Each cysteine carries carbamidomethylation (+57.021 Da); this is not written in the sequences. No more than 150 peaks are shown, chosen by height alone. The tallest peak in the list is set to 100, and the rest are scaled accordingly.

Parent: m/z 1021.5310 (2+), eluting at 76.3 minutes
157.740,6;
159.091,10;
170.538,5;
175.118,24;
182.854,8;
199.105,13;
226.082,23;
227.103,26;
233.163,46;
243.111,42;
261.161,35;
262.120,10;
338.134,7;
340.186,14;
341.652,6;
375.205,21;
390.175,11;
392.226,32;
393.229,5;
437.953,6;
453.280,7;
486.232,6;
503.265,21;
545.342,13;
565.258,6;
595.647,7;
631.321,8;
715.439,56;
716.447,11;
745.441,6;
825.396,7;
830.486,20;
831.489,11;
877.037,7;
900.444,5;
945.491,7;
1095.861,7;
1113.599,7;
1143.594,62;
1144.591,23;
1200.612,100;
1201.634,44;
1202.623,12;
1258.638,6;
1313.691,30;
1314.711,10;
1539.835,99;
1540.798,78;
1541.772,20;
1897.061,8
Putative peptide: LFNQPELGPTDDGLGLTVR - 0.99
Modified residues: none
Calculated monoisotopic mass: 2041.0480 Da
Error: -0.3 ppm
Matched intensity: 54%
Bonds covered: 11 of 18
Protein's organism: Mycobacterium tuberculosis
Neutral mass: 2041.047 Da
Interpreted peaks: 175.12 y_1, 545.34 y_5, 715.44 y_7, 830.49 y_8, 945.49 y_9, 1143.59 y_11, 1200.61 y_12, 1313.69 y_13, 261.16 b_2, 375.21 b_3, 503.27 b_4, 486.23 b_4-NH3, 825.40 b_7-NH3, 233.16 a_2, 199.11 internal PT, 227.10 internal PE, 262.12 internal FN, 340.19 internal PEL, 390.18 internal FNQ, 716.45 y_7 M+1, 831.49 y_8 M+1, 1144.59 y_11 M+1

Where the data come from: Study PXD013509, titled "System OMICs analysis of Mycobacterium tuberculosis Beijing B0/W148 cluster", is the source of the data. Source organism: Mycobacterium tuberculosis. Conditions of this sample: material: cells; medium: Middlebrook 7H9 with OADC; extract: whole-cell lysate, in-gel trypsin digest. The proteins were cleaved with trypsin. For these measurements the instrument was Q Exactive.